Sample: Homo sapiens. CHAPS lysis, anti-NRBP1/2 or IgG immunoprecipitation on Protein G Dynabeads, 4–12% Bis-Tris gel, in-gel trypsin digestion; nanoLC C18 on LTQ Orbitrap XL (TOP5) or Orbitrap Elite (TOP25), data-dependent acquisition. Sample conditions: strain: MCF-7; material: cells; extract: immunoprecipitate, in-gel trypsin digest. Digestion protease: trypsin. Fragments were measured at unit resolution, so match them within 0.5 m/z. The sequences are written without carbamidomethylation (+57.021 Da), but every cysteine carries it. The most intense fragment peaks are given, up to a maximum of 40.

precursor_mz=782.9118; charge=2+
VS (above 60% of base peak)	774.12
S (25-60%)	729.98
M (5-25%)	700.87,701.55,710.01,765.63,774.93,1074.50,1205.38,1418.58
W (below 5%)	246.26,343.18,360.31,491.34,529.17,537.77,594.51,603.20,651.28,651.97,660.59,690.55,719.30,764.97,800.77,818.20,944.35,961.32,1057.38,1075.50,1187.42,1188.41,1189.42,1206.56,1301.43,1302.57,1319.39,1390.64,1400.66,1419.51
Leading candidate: QLREYQE[+14.0157]LMNVK
Match confidence: fairly high
Mods: methylation on E7 | Molecular formula: C68H113N19O21S | Calculated mass: 1563.8079 Da | Share of listed intensity explained: 52% | Bonds covered: 5 of 11 | Source protein: Keratin, type II cytoskeletal 8 (KRT8, P05787) | Protein's organism: Homo sapiens
Peak labels:
m/z 491.34: y(4)
m/z 818.20: b(6)
m/z 961.32: b(7)
m/z 1074.50: b(8)
m/z 537.77: b(8)²⁺
m/z 1205.38: b(9)
m/z 1319.39: b(10)
m/z 944.35: b(7)-NH3
m/z 1057.38: b(8)-NH3
m/z 1187.42: b(9)-H2O
m/z 1188.41: b(9)-NH3
m/z 1302.57: b(10)-NH3
m/z 1400.66: b(11)-H2O
m/z 774.12: precursor-H2O²⁺
m/z 1075.50: b(8) 13C
m/z 1189.42: b(9)-NH3 13C
m/z 1206.56: b(9) 13C